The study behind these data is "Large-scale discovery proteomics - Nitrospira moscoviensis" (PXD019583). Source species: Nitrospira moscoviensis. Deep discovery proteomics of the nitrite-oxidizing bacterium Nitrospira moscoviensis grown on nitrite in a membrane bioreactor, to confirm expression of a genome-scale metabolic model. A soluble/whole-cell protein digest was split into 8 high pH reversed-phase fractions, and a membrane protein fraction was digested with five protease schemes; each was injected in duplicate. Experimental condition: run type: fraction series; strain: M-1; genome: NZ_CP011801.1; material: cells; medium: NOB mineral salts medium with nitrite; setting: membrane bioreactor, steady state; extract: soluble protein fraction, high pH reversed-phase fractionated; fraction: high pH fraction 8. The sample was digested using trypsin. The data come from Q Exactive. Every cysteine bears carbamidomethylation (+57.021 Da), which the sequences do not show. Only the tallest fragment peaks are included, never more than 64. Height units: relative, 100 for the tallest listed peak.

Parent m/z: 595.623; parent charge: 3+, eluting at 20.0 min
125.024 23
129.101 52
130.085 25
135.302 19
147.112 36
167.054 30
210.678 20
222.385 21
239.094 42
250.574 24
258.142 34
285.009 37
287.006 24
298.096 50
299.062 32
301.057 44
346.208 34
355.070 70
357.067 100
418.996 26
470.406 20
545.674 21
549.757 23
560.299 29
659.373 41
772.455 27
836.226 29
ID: CHDGADKTQIVVDAQK (high)
Matched intensity: 35%; Cleavages seen: 6 of 15; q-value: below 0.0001; Protein: Uncharacterized protein (NITMOv2_3625, A0A0K2GHC7); Position in protein: 210-225; Organism: Nitrospira moscoviensis; Residues the ladder does not order: C1-H2, D3-Q9, V12-D13, A14-Q15
Assigned peaks:
147.11: y(1)
346.21: y(3)
560.30: y(5)
659.37: y(6)
772.46: y(7)
298.10: b(2)
129.10: y(1)-H2O
130.09: y(1)-NH3
258.14: y(2)-NH3